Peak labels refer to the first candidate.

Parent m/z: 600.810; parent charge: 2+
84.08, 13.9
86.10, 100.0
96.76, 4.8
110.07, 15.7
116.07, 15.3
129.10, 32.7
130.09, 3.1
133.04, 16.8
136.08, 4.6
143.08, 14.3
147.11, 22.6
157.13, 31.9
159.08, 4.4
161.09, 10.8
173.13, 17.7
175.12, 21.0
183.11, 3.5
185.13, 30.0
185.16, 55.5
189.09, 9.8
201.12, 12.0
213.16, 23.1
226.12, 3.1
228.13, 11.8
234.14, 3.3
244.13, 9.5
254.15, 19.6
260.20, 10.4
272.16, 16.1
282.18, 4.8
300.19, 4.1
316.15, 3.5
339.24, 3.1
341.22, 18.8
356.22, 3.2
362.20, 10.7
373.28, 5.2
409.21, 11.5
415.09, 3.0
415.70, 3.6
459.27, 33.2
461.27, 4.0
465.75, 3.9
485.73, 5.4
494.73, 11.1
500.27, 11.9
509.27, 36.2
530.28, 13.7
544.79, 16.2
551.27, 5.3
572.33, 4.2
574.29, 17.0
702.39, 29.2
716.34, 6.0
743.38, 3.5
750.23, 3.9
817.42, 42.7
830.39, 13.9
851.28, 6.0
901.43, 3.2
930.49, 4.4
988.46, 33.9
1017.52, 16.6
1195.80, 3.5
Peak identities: 175.12 y1 +R, 530.28 y4 +HFA, 716.34 y6 +AD, 830.39 y7 +N, 415.70 y7^2, 901.43 y8 +A, 988.46 y9 +S, 494.73 y9^2, 551.27 y10^2 +L, 213.16 b2 +VL, 300.19 b3 +S, 485.73 y9-H2O^2, 282.18 b3-H2O, 185.16 a2, 86.10 imm(L/I), 110.07 imm(H)
Possible sequences:
- VLSANADHFAR: 0.99
Intensity explained: 34% | Bonds covered: 7 of 10 | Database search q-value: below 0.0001 | Protein: Hypoxia up-regulated protein 1 (TRIADDRAFT_33578, B3SCT3) | Position in protein: 288-298 | Neutral mass: 1199.605 Da
Probable co-eluting peptide: LASIDKDGINR (2+, m/z 601.33): 185.13 b2, 272.16 b3, 459.27 y4, 574.29 y5, 702.39 y6, 817.42 y7

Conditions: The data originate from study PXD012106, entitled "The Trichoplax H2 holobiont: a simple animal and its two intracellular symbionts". The biological source of the sample is Trichoplax sp. H2. The sample: material: whole animals. Proteolytic enzyme: trypsin. The instrument in this experiment was Q Exactive; ions were fragmented by HCD.